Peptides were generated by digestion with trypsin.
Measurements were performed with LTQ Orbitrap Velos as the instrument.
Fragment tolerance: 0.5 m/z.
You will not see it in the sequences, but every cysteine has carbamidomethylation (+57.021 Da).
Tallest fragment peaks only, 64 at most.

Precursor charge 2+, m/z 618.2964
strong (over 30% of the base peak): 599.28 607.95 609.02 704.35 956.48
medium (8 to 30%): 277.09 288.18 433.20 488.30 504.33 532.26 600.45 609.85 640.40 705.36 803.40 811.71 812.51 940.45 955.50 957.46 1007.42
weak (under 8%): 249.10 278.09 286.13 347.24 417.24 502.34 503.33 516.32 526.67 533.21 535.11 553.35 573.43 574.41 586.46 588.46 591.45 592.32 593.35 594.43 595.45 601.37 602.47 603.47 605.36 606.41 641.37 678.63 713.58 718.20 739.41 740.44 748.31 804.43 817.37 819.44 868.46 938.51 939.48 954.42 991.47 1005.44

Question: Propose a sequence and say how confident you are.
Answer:
1. DLGM(+15.99)VSEAELR (98%)

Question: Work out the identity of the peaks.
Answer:
286.13,b3
288.18,y2
417.24,y3
433.20,b4
488.30,y4
504.33,y9(2+) or a5
532.26,b5
533.21,b5 M+1
599.28,y5-18
704.35,y6
705.36,y6 M+1
748.31,b7
803.40,y7
804.43,y7 M+1
819.44,b8
1007.42,y9